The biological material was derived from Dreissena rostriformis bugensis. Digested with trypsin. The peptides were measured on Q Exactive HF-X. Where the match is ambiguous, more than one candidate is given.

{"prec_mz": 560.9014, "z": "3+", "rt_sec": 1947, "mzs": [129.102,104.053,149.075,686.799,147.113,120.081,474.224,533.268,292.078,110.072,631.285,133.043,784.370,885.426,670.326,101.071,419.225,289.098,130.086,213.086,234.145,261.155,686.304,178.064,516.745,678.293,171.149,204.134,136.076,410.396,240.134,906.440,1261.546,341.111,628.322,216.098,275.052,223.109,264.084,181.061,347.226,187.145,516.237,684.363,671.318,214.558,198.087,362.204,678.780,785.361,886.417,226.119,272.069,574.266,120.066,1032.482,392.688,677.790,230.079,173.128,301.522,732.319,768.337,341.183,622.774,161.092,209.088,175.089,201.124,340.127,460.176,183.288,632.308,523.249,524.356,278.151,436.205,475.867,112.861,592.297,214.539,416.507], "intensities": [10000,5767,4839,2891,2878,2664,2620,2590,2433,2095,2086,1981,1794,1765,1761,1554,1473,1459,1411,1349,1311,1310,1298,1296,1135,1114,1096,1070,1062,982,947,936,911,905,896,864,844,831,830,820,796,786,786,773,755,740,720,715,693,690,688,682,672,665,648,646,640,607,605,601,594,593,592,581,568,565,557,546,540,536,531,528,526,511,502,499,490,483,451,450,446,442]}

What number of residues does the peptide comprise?
The peptide is 16 residues long.

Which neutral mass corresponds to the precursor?
It comes to 1679.682 Da, via (m/z − 1.00728) × 3.

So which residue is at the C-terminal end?
Residue: lysine (K).

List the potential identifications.
MC[Carbamidomethyl]QGGDFTNHNGTGGK
Reliability: 0.99

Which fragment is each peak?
{"y1": 147.113, "y2": 204.134, "y3": 261.155, "y4": 362.204, "y5": 419.225, "y6": 533.268, "y7": 670.326, "y8": 784.370, "y8²⁺": 392.688, "y10": 1032.482, "y10²⁺": 516.745, "y11²⁺": 574.266, "y13": 1261.546, "y13²⁺": 631.285, "b2": 292.078, "y1-H2O": 129.102, "y1-NH3": 130.086, "y6-NH3": 516.237, "y13-NH3²⁺": 622.774, "y14-H2O²⁺": 686.304, "y14-NH3²⁺": 686.799, "a2": 264.084, "TN-H2O internal": 198.087, "TN internal": 216.098, "GGD internal": 230.079, "C[Carbamidomethyl]Q internal": 289.098, "immonium Q": 101.071, "immonium M": 104.053, "immonium H": 110.072, "immonium F": 120.081, "immonium C(cam)": 133.043}

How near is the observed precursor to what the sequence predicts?
m/z (calc) = 560.9000; error = +2.6 ppm.

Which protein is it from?
Peptidyl-prolyl cis-trans isomerase (DPMN_035039, A0A9D4M9T1, Dreissena polymorpha), residues 61 to 76; number of other genes with the same peptide: 2.

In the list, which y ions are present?
y1, y2, y3, y4, y5, y6, y7, y8, y10, y11 and y13.